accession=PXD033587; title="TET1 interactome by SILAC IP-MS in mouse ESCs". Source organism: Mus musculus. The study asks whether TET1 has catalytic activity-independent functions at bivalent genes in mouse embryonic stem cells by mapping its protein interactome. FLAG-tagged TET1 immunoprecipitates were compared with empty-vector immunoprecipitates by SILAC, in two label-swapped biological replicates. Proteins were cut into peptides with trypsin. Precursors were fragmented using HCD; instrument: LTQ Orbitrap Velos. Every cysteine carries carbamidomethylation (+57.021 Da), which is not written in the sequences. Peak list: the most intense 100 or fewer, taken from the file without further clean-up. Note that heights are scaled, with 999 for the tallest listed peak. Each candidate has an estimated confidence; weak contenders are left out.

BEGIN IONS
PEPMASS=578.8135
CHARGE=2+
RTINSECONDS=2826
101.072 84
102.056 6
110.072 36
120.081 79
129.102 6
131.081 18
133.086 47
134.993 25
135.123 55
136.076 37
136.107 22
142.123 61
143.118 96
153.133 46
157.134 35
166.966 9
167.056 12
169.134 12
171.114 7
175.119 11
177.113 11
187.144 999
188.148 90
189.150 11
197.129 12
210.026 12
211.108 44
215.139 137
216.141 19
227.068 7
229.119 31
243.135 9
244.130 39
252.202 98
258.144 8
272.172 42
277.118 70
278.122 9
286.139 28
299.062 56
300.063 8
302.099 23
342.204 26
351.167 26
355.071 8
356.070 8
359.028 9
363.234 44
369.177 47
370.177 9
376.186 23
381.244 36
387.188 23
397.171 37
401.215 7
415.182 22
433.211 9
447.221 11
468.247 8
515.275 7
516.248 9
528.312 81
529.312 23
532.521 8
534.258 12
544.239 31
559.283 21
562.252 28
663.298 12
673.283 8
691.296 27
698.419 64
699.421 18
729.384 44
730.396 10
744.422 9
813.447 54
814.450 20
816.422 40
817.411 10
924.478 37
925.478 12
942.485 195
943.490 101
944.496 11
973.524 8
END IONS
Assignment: TIEDTLMTVK(+6) (99%)
Formula: C43[13C]6H87N11O18S
Error: -2.4 ppm
Matched intensity: 54%
Backbone bonds with an ion: 5 of 9
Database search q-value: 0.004
Neutral mass: 1155.612 Da
Matched peaks: 102.056 is imm. E, 135.123 is y1-18, 136.107 is y1-17, 153.133 is y1, 187.144 is a2, 188.148 is a2 iso1, 189.150 is a2 iso2, 197.129 is b2-18, 215.139 is b2, 216.141 is b2 iso1, 243.135 is int(IE), 252.202 is y2, 698.419 is y6, 699.421 is y6 iso1, 813.447 is y7, 814.450 is y7 iso1, 924.478 is y8-18, 925.478 is y8-18 iso1, 942.485 is y8, 943.490 is y8 iso1, 944.496 is y8 iso2